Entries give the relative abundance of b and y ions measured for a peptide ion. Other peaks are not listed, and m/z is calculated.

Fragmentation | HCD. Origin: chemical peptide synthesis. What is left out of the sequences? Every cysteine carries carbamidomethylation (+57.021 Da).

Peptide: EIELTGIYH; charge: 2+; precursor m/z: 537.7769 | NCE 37
156.077 : 100 <y1>
243.134 : 16 <b2>
319.140 : 71 <y2>
372.177 : 4 <b3>
432.224 : 5 <y3>
489.246 : 21 <y4>
590.293 : 21 <y5>
703.377 : 8 <y6>
832.420 : 5 <y7>

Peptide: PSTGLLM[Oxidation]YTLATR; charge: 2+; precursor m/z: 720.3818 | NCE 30
175.119 : 19 <y1>
185.092 : 39 <b2>
276.167 : 18 <y2>
286.140 : 14 <b3>
343.161 : 27 <b4>
347.204 : 27 <y3>
456.245 : 46 <b5>
460.288 : 24 <y4>
492.763 : 11 <y8^2+>
549.305 : 2 <y9^2+>
561.336 : 41 <y5>
569.329 : 21 <b6>
577.816 : 4 <y10^2+>
628.339 : 24 <y11^2+>
671.855 : 12 <y12^2+>
716.365 : 10 <b7>
724.399 : 87 <y6>
871.434 : 97 <y7>
879.428 : 3 <b8>
980.476 : 4 <b9>
984.518 : 100 <y8>
1097.602 : 20 <y9>
1154.624 : 54 <y10>
1164.597 : 3 <b11>
1255.672 : 38 <y11>
1265.645 : 10 <b12>
1342.703 : 27 <y12>

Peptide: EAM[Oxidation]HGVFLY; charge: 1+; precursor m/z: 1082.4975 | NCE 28
348.122 : 6 <b3>
485.181 : 22 <b4>
542.203 : 45 <b5>
641.271 : 100 <b6>
735.382 : 36 <y6>
788.340 : 80 <b7>
882.418 : 8 <y7>
901.424 : 70 <b8>
953.455 : 4 <y8>

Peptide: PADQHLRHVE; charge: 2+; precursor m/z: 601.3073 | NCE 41
148.060 : 47 <y1>
169.097 : 78 <b2>
247.129 : 21 <y2>
284.124 : 100 <b3>
384.188 : 54 <y3>
395.720 : 8 <y6^2+>
409.717 : 21 <b7^2+>
412.183 : 23 <b4>
478.246 : 8 <b8^2+>
540.289 : 55 <y4>
549.242 : 26 <b5>
653.373 : 62 <y5>
662.326 : 14 <b6>
790.432 : 51 <y6>
818.427 : 27 <b7>
918.490 : 22 <y7>
955.486 : 6 <b8>
1033.517 : 15 <y8>
1104.554 : 11 <y9>

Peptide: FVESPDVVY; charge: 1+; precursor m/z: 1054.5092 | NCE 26
247.144 : 15 <b2>
281.150 : 2 <y2>
376.187 : 11 <b3>
380.218 : 2 <y3>
463.219 : 27 <b4>
560.271 : 3 <b5>
592.298 : 92 <y5>
675.298 : 30 <b6>
679.330 : 25 <y6>
774.367 : 100 <b7>
808.372 : 5 <y7>
873.435 : 66 <b8>

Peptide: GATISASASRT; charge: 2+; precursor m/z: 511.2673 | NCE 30
120.066 : 6 <y1>
129.066 : 2 <b2>
230.114 : 24 <b3>
276.167 : 1 <y2>
343.198 : 3 <b4>
363.199 : 4 <y3>
396.714 : 2 <y8^2+>
430.230 : 1 <b5>
434.236 : 8 <y4>
501.267 : 1 <b6>
521.268 : 23 <y5>
592.305 : 27 <y6>
679.337 : 100 <y7>
792.421 : 13 <y8>
893.469 : 3 <y9>

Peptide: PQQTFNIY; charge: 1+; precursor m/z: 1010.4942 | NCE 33
226.119 : 92 <b2>
354.177 : 100 <b3>
455.225 : 38 <b4>
556.277 : 6 <y4>
602.293 : 20 <b5>
716.336 : 46 <b6>
829.420 : 22 <b7>

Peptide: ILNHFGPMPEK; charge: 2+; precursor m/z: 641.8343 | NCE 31
147.113 : 40 <y1>
227.175 : 18 <b2>
276.155 : 11 <y2>
341.218 : 12 <b3>
373.208 : 100 <y3>
390.214 : 5 <b7^2+>
455.734 : 4 <b8^2+>
471.729 : 21 <y8^2+>
478.277 : 17 <b4>
504.249 : 4 <y4>
528.750 : 41 <y9^2+>
585.292 : 30 <y10^2+>
601.301 : 17 <y5>
625.346 : 23 <b5>
658.323 : 36 <y6>
682.367 : 15 <b6>
779.420 : 5 <b7>
805.391 : 44 <y7>
910.460 : 39 <b8>
942.450 : 29 <y8>
1056.493 : 38 <y9>
1136.556 : 12 <b10>
1169.577 : 5 <y10>

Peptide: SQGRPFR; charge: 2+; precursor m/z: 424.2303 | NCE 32
175.119 : 66 <y1>
216.098 : 45 <b2>
273.119 : 6 <b3>
288.174 : 4 <y4^2+>
316.685 : 13 <y5^2+>
322.187 : 6 <y2>
380.714 : 7 <y6^2+>
419.240 : 100 <y3>
429.220 : 30 <b4>
526.273 : 3 <b5>
632.363 : 8 <y5>
673.342 : 21 <b6>

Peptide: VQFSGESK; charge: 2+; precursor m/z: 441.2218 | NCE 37
147.113 : 33 <y1>
228.134 : 38 <b2>
234.145 : 100 <y2>
254.124 : 3 <y5^2+>
363.187 : 9 <y3>
420.209 : 38 <y4>
507.241 : 62 <y5>
654.309 : 62 <y6>
782.368 : 4 <y7>

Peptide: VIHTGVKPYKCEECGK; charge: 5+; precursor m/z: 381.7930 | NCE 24
147.113 : 13 <y1>
175.613 : 2 <b3^2+>
204.134 : 7 <y2>
213.160 : 2 <b2>
350.219 : 5 <b3>
364.165 : 19 <y3>
368.229 : 2 <b7^2+>
390.835 : 55 <y9^3+>
391.644 : 8 <y6^2+>
433.534 : 6 <y10^3+>
455.691 : 5 <y7^2+>
485.564 : 20 <y12^3+>
493.208 : 8 <y4>
508.288 : 22 <b5>
519.246 : 76 <y13^3+>
537.223 : 9 <y8^2+>
564.933 : 72 <y14^3+>
585.750 : 100 <y9^2+>
622.250 : 6 <y5>
649.797 : 7 <y10^2+>
727.842 : 4 <y12^2+>
778.366 : 5 <y13^2+>
782.281 : 8 <y6>
910.376 : 4 <y7>

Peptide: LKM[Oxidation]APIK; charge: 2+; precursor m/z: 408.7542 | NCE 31
147.113 : 69 <y1>
230.633 : 1 <b4^2+>
242.186 : 23 <b2>
260.197 : 11 <y2>
279.159 : 11 <b5^2+>
352.212 : 45 <y6^2+>
357.250 : 62 <y3>
389.222 : 7 <b3>
428.287 : 31 <y4>
460.259 : 14 <b4>
557.312 : 19 <b5>
575.322 : 100 <y5>
670.396 : 10 <b6>
703.417 : 45 <y6>

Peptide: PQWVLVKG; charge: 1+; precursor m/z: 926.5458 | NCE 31
204.134 : 11 <y2>
226.119 : 74 <b2>
303.203 : 5 <y3>
412.198 : 100 <b3>
416.287 : 8 <y4>
511.266 : 99 <b4>
515.355 : 12 <y5>
624.350 : 82 <b5>
701.434 : 9 <y6>
723.419 : 34 <b6>
851.514 : 5 <b7>